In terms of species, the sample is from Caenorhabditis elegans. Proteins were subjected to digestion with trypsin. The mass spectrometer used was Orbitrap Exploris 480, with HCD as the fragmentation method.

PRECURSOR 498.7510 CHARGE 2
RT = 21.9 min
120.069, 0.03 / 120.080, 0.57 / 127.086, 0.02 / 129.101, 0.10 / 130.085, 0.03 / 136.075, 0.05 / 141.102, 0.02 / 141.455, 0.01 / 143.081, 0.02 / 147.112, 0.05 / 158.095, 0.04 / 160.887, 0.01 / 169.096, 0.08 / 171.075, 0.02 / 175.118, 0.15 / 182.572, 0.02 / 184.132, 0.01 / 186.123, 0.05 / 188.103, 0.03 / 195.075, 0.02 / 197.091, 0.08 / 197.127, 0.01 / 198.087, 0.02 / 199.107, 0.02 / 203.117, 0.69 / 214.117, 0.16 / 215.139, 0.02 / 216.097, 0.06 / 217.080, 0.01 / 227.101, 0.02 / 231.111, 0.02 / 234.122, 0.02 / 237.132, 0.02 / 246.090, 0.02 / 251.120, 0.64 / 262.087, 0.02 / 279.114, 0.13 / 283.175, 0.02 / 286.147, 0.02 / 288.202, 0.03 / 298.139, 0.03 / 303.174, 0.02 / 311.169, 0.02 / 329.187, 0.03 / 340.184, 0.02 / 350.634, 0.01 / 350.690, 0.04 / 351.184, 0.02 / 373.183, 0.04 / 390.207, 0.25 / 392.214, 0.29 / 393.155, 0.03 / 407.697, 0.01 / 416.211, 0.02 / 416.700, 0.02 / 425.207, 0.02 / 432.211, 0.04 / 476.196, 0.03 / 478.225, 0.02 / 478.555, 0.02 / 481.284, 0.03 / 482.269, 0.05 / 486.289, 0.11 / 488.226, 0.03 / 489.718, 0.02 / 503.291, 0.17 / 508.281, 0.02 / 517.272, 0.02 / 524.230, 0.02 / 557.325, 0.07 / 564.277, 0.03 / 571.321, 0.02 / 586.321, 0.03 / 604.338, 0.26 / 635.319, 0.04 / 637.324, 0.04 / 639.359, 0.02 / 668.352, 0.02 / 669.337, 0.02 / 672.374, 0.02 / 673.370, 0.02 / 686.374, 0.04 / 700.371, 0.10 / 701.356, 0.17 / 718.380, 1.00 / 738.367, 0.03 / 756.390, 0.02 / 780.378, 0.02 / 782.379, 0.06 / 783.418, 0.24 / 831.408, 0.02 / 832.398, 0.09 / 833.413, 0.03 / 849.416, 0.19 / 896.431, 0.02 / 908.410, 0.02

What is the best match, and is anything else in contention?
FMNTISQR
Probability correct: 99%

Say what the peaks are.
y_1 = 175.12; y_2 = 303.17; y_3 = 390.21; y_4 = 503.29; y_5 = 604.34; y_6 = 718.38; y_7 = 849.42; y_7++ = 425.21; b_2 = 279.11; b_3 = 393.16; y_2-NH3 = 286.15; y_3-NH3 = 373.18; y_5-H2O = 586.32; y_6-H2O = 700.37; y_6-NH3 = 701.36; y_6-H2O++ = 350.69; y_6-NH3++ = 351.18; y_7-H2O = 831.41; y_7-NH3 = 832.40; y_7-H2O++ = 416.21; y_7-NH3++ = 416.70; b_4-H2O = 476.20; a_2 = 251.12; internal NT-CO = 188.10; internal TI-H2O = 197.13; internal NT-H2O = 198.09; internal TI = 215.14; internal NT = 216.10; internal MN = 246.09; Imm-F = 120.08

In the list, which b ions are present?
b2 and b3.

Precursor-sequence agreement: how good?
Calculation gives m/z 498.7502, hence an error of +1.6 ppm.

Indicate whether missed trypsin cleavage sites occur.
No, none.